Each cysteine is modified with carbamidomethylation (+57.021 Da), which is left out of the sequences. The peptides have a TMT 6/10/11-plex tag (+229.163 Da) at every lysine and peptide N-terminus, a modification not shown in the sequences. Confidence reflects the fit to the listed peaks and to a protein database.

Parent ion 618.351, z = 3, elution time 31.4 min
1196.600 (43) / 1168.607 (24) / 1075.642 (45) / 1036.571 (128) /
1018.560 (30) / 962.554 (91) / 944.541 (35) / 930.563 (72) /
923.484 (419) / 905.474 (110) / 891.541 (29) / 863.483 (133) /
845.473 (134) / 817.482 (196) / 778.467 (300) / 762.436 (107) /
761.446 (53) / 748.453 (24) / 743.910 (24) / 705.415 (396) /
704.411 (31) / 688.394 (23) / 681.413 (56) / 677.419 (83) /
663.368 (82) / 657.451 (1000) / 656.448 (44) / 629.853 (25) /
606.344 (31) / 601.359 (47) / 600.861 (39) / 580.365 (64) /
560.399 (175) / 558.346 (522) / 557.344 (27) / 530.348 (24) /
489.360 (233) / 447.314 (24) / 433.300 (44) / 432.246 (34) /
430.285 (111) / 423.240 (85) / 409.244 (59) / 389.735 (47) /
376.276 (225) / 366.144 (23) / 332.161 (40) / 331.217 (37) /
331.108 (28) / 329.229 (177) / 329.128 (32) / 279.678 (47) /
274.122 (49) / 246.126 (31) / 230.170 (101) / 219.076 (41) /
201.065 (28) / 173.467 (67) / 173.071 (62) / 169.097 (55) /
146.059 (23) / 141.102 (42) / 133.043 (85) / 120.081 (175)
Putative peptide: TVQFW[Dioxidation]LCPALK
How sure: fairly confident, 90%
Competing matches: n/a
Mods: dioxidation on W5 | Cleavages seen: 10 of 10 | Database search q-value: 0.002 | Precursor neutral mass: 1852.031 Da | Stretches of unproven order: none
Annotated peaks: 120.081 = Imm-F; 133.043 = Imm-C(cam); 141.102 = internal PA-CO; 169.097 = internal PA; 230.170 = intact tag; 246.126 = internal LC-CO; 274.122 = internal LC; 329.128 = internal CPA; 329.229 = y4²⁺; 331.217 = b1; 332.161 = internal W[Dioxidation]L; 366.144 = internal FW[Dioxidation]; 376.276 = y1; 409.244 = y5²⁺; 430.285 = b2; 489.360 = y2; 530.348 = a3; 558.346 = b3; 560.399 = y3; 657.451 = y4; 677.419 = a4; 688.394 = b4-NH3; 705.415 = b4; 817.482 = y5; 905.474 = b5-H2O; 923.484 = b5; 930.563 = y6; 1018.560 = b6-H2O; 1036.571 = b6; 1168.607 = a7; 1196.600 = b7

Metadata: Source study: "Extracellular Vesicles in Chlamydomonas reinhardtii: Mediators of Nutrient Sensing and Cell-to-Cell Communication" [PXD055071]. In terms of species, the sample is from Chlamydomonas reinhardtii. The sample: material: extracellular vesicles from culture medium. Proteolysis was carried out with trypsin. The spectra come from Orbitrap Fusion, and fragmentation was by HCD.